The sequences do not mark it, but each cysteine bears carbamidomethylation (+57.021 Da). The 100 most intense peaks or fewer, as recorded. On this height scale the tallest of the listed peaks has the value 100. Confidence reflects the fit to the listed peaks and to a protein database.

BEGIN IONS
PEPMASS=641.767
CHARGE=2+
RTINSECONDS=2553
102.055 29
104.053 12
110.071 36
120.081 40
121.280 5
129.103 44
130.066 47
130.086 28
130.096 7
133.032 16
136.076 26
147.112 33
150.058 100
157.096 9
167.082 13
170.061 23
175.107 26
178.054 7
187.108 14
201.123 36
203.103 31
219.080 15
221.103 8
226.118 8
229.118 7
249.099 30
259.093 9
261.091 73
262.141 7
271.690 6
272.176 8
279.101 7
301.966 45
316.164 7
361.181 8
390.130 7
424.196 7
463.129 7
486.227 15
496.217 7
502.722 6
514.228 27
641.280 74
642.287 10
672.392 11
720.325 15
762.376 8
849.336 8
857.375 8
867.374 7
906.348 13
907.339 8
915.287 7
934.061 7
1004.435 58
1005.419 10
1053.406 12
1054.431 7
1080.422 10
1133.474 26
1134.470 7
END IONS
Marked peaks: 150.058 y1, 261.091 y2-H2O, 1004.435 b9, 110.071 H immonium, 203.103 b2, 102.055 E immonium, 514.228 b5, 175.107 a2, 1133.474 b10, 136.076 Y immonium, 486.227 a5, 104.053 M immonium, 1080.422 y9, 259.093 EE internal, 857.375 b8-H2O, 262.141 a3, 390.130 y3-H2O, 1134.470 b10 13C, 496.217 b5-H2O, 279.101 y2, 502.722 b9²⁺
Peptide call: TTSSHPTYEEM
ID confidence: 0.99
Share of listed intensity explained: 44%; Neutral mass: 1281.519 Da; Peptide ends: one end was not made by the enzyme; Residues whose order the peaks leave open: S3-H5, P6-E9

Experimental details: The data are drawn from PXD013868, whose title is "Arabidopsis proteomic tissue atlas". In terms of species, the sample is from Arabidopsis thaliana. Experimental condition: strain: Columbia-0; genotype: wild type. Proteins were proteolysed with trypsin. How were the spectra acquired? On Q Exactive HF, using HCD.